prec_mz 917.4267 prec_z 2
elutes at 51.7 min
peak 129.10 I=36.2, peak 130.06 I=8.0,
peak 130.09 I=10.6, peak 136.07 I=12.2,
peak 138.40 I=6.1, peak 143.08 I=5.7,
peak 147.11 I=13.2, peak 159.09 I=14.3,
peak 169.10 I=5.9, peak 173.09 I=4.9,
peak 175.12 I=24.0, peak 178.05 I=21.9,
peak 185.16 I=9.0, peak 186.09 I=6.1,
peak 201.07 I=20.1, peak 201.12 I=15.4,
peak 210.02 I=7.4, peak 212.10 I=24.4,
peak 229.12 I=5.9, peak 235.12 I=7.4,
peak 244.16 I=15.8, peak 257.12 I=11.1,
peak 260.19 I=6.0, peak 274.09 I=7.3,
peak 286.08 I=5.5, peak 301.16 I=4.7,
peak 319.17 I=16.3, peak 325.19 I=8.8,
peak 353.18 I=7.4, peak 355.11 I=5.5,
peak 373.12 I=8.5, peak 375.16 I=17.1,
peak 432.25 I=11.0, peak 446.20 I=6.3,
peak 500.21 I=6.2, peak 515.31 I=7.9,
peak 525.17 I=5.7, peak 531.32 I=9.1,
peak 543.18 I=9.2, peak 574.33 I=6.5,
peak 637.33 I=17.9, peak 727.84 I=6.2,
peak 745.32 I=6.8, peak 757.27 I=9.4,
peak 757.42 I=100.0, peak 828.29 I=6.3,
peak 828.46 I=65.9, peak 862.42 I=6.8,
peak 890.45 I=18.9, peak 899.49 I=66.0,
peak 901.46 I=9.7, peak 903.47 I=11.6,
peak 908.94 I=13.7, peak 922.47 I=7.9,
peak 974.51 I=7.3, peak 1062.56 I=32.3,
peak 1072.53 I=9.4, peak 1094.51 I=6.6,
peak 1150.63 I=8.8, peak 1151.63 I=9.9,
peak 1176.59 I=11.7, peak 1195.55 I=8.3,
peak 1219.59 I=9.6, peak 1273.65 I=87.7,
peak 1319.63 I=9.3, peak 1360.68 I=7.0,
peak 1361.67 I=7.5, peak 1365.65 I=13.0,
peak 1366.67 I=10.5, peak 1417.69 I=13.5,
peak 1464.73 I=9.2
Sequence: TSC(+125.05)GSPNYAAPEVISGR
Posterior probability: 99%
Chemical formula: C77H120N22O28S; Calculated mass: 1832.8363 Da; Observed mass: 1832.839 Da
Peaks accounted for:
m/z 757.42: y7
m/z 1273.65: y12
m/z 899.49: y9
m/z 828.46: y8
m/z 1062.56: y10
m/z 212.10: int. PN
m/z 175.12: y1
m/z 637.33: y12(2+)
m/z 375.16: int. PNY
m/z 319.17: y3
m/z 201.12: int. IS
m/z 1417.69: y14
m/z 136.07: immonium Y
m/z 1176.59: y11
m/z 432.25: y4
m/z 543.18: b5-H2O
m/z 531.32: y5
m/z 373.12: int. SC(+125.05)G
m/z 1360.68: y13
m/z 446.20: int. PNYA
m/z 169.10: int. AP
m/z 229.12: int. EV
m/z 143.08: int. AA
m/z 286.08: int. C(+125.05)G
m/z 355.11: int. SC(+125.05)G-H2O
m/z 301.16: y3-H2O

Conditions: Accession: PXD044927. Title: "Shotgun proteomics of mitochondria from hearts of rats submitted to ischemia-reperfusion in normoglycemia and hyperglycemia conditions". The sample derives from Rattus norvegicus. Recorded for this sample: material: cardiac mitochondria; treatment: ex vivo ischemia-reperfusion; medium: hyperglycemic Krebs-Henseleit buffer. The digest was prepared with trypsin. The spectra were recorded on Q Exactive HF.